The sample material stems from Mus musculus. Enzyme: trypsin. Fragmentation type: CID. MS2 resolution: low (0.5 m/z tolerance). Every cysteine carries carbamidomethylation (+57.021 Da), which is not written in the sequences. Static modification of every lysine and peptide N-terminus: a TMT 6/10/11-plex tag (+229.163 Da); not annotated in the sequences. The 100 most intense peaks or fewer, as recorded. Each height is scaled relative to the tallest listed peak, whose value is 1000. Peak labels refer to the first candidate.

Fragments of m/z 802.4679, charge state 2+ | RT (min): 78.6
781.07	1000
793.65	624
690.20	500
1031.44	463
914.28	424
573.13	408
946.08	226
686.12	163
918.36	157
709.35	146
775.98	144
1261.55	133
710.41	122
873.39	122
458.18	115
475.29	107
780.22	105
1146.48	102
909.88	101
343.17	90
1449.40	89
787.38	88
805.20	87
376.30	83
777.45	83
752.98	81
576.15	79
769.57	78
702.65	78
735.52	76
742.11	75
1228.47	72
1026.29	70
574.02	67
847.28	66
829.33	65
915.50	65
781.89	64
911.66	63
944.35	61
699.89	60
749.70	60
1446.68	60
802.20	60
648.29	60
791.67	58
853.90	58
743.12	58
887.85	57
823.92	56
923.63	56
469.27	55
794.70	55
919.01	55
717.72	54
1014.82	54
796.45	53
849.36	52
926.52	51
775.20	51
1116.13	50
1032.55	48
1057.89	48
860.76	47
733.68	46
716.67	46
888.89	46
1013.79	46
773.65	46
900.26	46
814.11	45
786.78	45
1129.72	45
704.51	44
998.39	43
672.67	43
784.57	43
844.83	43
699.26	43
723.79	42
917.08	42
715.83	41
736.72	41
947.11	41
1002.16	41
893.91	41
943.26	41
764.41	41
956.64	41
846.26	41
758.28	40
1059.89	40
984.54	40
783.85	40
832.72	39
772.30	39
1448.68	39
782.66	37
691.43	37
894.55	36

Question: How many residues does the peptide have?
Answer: 10 residues in total.

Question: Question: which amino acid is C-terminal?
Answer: K, that is, lysine.

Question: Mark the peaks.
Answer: 376.30 y1 +K | 475.29 y2 +V | 576.15 y3 +T | 690.20 y4 +N | 805.20 y5 +D | 918.36 y6 +I | 1031.44 y7 +L | 1146.48 y8 +D | 1261.55 y9 +D | 343.17 b1 +I | 458.18 b2 +D | 573.13 b3 +D | 686.12 b4 +L | 914.28 b6 +ID | 1228.47 b9 +NTV | 787.38 y5-H2O | 793.65 precursor-H2O^2 | 574.02 b3 isotope | 1032.55 y7 isotope

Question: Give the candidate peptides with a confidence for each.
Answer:
* IDDLIDNTVK (99%)

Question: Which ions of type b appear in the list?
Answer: b1, b2, b3, b4, b6 and b9.

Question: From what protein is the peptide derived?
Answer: Calcium-dependent secretion activator 2 (Cadps2, Q8BYR5), residues 1112 to 1121.

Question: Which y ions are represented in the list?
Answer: y1, y2, y3, y4, y5, y6, y7, y8 and y9.